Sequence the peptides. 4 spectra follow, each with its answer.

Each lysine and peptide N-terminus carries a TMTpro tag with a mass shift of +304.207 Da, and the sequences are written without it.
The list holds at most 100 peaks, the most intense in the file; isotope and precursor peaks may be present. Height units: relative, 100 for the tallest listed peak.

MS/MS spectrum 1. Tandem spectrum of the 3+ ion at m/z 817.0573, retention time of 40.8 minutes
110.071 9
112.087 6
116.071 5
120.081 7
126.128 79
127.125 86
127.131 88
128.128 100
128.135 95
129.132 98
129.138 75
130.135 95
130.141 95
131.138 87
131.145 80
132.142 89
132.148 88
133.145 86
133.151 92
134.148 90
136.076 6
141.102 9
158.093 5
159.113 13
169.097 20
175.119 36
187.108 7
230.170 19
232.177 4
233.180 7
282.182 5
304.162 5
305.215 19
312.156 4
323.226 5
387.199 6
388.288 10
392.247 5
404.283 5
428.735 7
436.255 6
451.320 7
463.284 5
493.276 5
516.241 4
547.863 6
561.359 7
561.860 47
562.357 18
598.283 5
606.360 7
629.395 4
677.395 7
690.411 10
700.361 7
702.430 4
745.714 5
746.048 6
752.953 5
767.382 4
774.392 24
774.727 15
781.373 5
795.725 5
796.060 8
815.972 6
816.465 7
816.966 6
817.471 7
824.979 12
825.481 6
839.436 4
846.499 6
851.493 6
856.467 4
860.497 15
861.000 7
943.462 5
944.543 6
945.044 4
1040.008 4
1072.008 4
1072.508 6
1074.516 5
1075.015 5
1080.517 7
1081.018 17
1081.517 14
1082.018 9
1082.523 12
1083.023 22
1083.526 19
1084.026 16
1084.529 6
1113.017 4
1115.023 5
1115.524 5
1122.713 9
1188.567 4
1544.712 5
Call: MGLAM(+15.99)GGGGGASFDRAIEM(+15.99)ER
ID confidence: 0.90
Other possibilities: -
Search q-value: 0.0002
Protein: Heterogeneous nuclear ribonucleoprotein M (HNRNPM, P52272)
Protein's organism: Homo sapiens
Interpreted peaks:
- reporter, 128.128
- reporter, 129.132
- reporter, 128.135
- reporter, 130.135
- reporter, 130.141
- reporter, 133.151
- reporter, 134.148
- reporter, 132.142
- reporter, 132.148
- reporter, 127.131
- reporter, 131.138
- reporter, 133.145
- reporter, 127.125
- reporter, 131.145
- reporter, 126.128
- reporter, 129.138
- y(1), 175.119
- tag ion, 305.215
- prec-64^3 13C, 796.060
- b(3), 606.360
- b(4), 677.395
- imm. F, 120.081
- y(6)-64, 700.361
- y(3)-64, 387.199
- imm. R-17, 112.087
- b(1), 436.255
- b(2), 493.276
- prec-64^3, 795.725
- y(1)-17, 158.093
- y(2), 304.162
- y(7)-64, 856.467
- y(4)-64, 516.241

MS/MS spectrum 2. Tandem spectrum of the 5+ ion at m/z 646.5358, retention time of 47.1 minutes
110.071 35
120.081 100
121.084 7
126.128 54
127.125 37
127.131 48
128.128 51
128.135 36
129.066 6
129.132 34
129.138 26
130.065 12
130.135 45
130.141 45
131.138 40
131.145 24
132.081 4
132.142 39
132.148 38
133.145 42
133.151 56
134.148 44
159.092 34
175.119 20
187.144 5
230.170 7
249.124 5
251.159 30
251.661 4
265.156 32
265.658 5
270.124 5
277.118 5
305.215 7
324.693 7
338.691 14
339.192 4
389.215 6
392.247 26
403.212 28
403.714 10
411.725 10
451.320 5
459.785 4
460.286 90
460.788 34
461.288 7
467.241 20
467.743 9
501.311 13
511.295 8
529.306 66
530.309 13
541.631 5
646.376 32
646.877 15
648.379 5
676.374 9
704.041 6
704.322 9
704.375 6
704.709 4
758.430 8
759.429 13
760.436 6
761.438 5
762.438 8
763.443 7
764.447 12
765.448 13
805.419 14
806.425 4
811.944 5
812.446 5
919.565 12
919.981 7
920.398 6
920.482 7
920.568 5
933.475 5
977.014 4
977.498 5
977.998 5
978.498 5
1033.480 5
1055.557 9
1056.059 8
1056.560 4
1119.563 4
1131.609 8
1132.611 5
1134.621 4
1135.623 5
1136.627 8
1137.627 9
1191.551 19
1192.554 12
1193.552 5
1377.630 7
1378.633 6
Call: SHFEQWGTLTDCVVMRDPNTKR
ID confidence: 0.99
Other possibilities: -
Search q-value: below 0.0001
Interpreted peaks:
- imm. F, 120.081
- y(5)^2, 460.286
- b(2), 529.306
- reporter, 133.151
- reporter, 126.128
- reporter, 128.128
- reporter, 127.131
- reporter, 130.141
- reporter, 130.135
- reporter, 134.148
- reporter, 133.145
- reporter, 131.138
- reporter, 132.142
- reporter, 132.148
- reporter, 127.125
- reporter, 128.135
- imm. H, 110.071
- y(5)^2 13C, 460.788
- reporter, 129.132
- imm. W, 159.092
- b(2)^2, 265.156
- b(4)^2, 403.212
- reporter, 129.138
- b(1), 392.247
- reporter, 131.145
- b(5)^2, 467.241
- y(1), 175.119
- b(3)^2, 338.691
- b(4), 805.419
- b(2) 13C, 530.309
- a(2), 501.311
- y(5), 919.565
- b(4)^2 13C, 403.714
- b(3), 676.374
- b(5)^2 13C, 467.743
- y(16)^2, 1055.557
- y(16)^2 13C, 1056.059
- b(2)-18, 511.295
- tag ion, 305.215
- y(5)^2 13C2, 461.288
- imm. F 13C, 121.084
- y(13)^2, 919.981
- y(13)^2 13C, 920.482
- y(16)^3 13C, 704.375
- y(16)^3, 704.041
- y(11)^2, 811.944
- b(5), 933.475
- internal FE-28, 249.124
- internal FE, 277.118
- y(11)^3, 541.631
- a(3), 648.379
- b(2)^2 13C, 265.658
- y(11)^2 13C, 812.446
- y(16)^3 13C2, 704.709
- y(16)^2 13C2, 1056.560
- b(6), 1119.563
- b(3)^2 13C, 339.192
- b(4) 13C, 806.425

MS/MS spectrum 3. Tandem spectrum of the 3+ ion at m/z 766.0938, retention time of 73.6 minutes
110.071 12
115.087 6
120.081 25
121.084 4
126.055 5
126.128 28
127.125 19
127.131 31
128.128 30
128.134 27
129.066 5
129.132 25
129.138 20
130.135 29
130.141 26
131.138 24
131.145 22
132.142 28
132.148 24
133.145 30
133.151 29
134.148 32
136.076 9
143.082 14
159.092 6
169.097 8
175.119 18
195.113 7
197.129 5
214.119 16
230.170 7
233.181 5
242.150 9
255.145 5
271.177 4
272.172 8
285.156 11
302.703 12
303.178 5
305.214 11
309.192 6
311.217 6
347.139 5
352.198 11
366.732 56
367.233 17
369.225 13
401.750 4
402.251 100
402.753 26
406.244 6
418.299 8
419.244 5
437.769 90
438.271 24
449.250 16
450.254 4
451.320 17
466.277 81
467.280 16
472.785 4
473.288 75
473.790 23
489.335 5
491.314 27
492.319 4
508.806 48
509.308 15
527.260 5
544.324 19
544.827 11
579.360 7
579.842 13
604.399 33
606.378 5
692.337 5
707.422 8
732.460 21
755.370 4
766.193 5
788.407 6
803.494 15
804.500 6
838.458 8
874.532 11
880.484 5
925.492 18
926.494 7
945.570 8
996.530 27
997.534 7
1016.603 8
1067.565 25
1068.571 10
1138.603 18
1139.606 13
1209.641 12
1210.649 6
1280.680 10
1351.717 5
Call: SVLQAAAAAAAAASMQLPPPR
ID confidence: 0.99
Other possibilities: -
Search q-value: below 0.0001
Protein: TOX high mobility group box family member 4 (TOX4, O94842)
Protein's organism: Homo sapiens
Interpreted peaks:
- y(4), 466.277
- b(3), 604.399
- reporter, 134.148
- reporter, 127.131
- reporter, 133.145
- reporter, 128.128
- reporter, 133.151
- reporter, 130.135
- reporter, 126.128
- reporter, 132.142
- b(2), 491.314
- reporter, 128.134
- y(9), 996.530
- reporter, 130.141
- y(10), 1067.565
- reporter, 129.132
- reporter, 131.138
- reporter, 132.148
- reporter, 131.145
- b(4), 732.460
- reporter, 129.138
- reporter, 127.125
- y(1), 175.119
- y(11), 1138.603
- y(8), 925.492
- y(4)-17, 449.250
- y(4) 13C, 467.280
- internal AAA, 214.119
- b(5), 803.494
- y(11) 13C, 1139.606
- y(3), 369.225
- y(12), 1209.641
- tag ion, 305.214
- b(6), 874.532
- y(3)-17, 352.198
- internal AAAA, 285.156
- y(10) 13C, 1068.571
- y(13), 1280.680
- b(7), 945.570
- y(6), 707.422
- y(7), 838.458
- y(2), 272.172
- b(8), 1016.603
- y(8) 13C, 926.494
- y(5), 579.360
- y(9) 13C, 997.534
- y(12) 13C, 1210.649
- b(5) 13C, 804.500
- y(2)-17, 255.145
- internal SMQ, 347.139
- y(14), 1351.717
- b(2) 13C, 492.319
- y(4)-17 13C, 450.254

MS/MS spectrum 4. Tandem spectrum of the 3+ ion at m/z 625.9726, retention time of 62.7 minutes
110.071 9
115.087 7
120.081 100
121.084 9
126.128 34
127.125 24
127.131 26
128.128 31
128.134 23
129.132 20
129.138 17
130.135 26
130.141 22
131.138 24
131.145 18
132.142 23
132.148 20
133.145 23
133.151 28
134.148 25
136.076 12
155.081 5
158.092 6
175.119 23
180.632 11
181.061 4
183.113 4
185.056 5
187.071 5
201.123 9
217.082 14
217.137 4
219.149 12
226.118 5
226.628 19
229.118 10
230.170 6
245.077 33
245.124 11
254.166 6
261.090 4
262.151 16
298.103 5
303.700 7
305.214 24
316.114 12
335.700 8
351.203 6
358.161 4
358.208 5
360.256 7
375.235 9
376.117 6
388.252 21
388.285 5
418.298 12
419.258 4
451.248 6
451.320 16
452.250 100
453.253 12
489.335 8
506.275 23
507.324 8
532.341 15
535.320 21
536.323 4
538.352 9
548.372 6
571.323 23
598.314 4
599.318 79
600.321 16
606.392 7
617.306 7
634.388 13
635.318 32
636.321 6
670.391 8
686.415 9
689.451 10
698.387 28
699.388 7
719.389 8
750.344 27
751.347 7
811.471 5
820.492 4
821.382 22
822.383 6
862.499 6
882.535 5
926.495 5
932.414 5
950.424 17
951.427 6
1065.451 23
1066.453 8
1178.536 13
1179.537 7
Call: M(+15.99)FVLDEADEMLSR
ID confidence: 0.99
Other possibilities: -
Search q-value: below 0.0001
Interpreted peaks:
- imm. F, 120.081
- b(1), 452.250
- b(2), 599.318
- reporter, 126.128
- internal DE, 245.077
- y(5), 635.318
- reporter, 128.128
- b(3), 698.387
- reporter, 133.151
- y(6), 750.344
- reporter, 130.135
- reporter, 127.131
- reporter, 134.148
- reporter, 131.138
- reporter, 127.125
- tag ion, 305.214
- y(9), 1065.451
- y(1), 175.119
- y(4), 506.275
- reporter, 133.145
- reporter, 128.134
- a(2), 571.323
- reporter, 132.142
- reporter, 130.141
- y(7), 821.382
- b(2)-64, 535.320
- reporter, 129.132
- reporter, 132.148
- reporter, 131.145
- y(8), 950.424
- reporter, 129.138
- b(2) 13C, 600.321
- y(2), 262.151
- internal DE-28, 217.082
- b(3)-64, 634.388
- y(10), 1178.536
- internal DEA, 316.114
- b(1) 13C, 453.253
- y(2)-17, 245.124
- internal LD, 229.118
- y(3), 375.235
- imm. F 13C, 121.084
- internal LS, 201.123
- a(3), 670.391
- y(9) 13C, 1066.453
- y(5)-18, 617.306
- b(3) 13C, 699.388
- y(6) 13C, 751.347
- y(10) 13C, 1179.537
- y(7) 13C, 822.383
- y(5) 13C, 636.321
- b(5)-64, 862.499
- internal DEM, 376.117
- y(8) 13C, 951.427
- y(1)-17, 158.092
- y(8)-18, 932.414
- b(5), 926.495
- b(4), 811.471
- y(3)-17, 358.208
- internal AD, 187.071
- internal DEA-18, 298.103
- internal EM, 261.090
- internal LDE, 358.161
- internal LS-18, 183.113
- b(2)-64 13C, 536.323

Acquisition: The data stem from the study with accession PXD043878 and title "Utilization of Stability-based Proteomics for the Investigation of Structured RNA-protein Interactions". In terms of species, the sample is from Homo sapiens. Conditions of this sample: strain: LNCaP; material: nuclear lysate. Digest: trypsin. The instrument was Orbitrap Exploris 480, and the fragmentation method was HCD.